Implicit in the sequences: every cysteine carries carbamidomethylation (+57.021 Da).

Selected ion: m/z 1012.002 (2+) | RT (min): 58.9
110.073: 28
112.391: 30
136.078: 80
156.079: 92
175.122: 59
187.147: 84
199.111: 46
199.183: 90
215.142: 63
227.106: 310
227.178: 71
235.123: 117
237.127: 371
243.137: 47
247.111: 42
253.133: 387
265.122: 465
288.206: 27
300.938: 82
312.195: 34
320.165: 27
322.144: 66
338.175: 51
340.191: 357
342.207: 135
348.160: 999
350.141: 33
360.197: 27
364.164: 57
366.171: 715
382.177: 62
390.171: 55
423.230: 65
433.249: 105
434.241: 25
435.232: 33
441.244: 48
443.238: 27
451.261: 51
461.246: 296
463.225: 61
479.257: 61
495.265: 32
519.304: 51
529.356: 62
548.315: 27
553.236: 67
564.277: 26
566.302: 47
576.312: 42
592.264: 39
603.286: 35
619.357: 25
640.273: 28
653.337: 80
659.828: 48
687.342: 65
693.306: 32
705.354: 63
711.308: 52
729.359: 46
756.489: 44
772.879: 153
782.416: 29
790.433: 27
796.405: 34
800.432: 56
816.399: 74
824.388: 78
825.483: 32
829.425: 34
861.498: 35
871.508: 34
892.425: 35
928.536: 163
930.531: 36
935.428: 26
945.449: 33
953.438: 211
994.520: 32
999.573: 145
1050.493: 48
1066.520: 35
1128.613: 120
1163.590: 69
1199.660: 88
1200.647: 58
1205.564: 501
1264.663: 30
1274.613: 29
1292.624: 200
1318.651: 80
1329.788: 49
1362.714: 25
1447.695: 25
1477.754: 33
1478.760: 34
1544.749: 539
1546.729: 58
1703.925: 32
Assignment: TYTLPELPYEYSALEPH 0.99
Mods: none; Backbone bonds with an ion: 14 of 16; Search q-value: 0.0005; Peptide ends: one end was not made by the enzyme; Residues whose order the peaks leave open: T1-Y2, P8-Y9
What each peak is: 348.160 b3-H2O; 366.171 b3; 1544.749 y13; 1205.564 y10; 265.122 b2; 253.133 y2; 237.127 a2; 340.191 internal-LPE; 227.106 internal-PE; 461.246 b4-H2O; 772.879 y13^2; 235.123 y2-H2O; 156.079 y1; 187.147 internal-TL-CO; 136.078 imm Y; 653.337 y6; 1318.651 y11; 816.399 y7; 553.236 internal-PYEY; 322.144 internal-YSA; 687.342 b6-H2O; 215.142 internal-TL; 705.354 b6; 382.177 y3; 479.257 b4; 364.164 y3-H2O; 800.432 b7-H2O; 390.171 internal-PYE; 711.308 internal-PYEYSA; 338.175 a3; 451.261 a4; 659.828 y11^2; 441.244 internal-TLPE; 243.137 internal-EL; 566.302 y5; 729.359 internal-PELPYE; 199.111 internal-PE-CO; 247.111 b2-H2O; 576.312 b5; 603.286 y10^2; 312.195 internal-TLP; 829.425 y14^2; 945.449 y8; 435.232 internal-YSAL; 495.265 y4; 110.073 imm H; 640.273 internal-PYEYS; 548.315 a5; 1447.695 y12

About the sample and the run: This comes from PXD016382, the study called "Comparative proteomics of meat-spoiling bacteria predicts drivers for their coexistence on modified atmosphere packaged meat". Conditions of this sample: material: bacterial cells; medium: meat simulation medium; time: exponential growth phase. Protease: trypsin. Fragmentation was carried out by HCD, with Q Exactive HF-X as the instrument.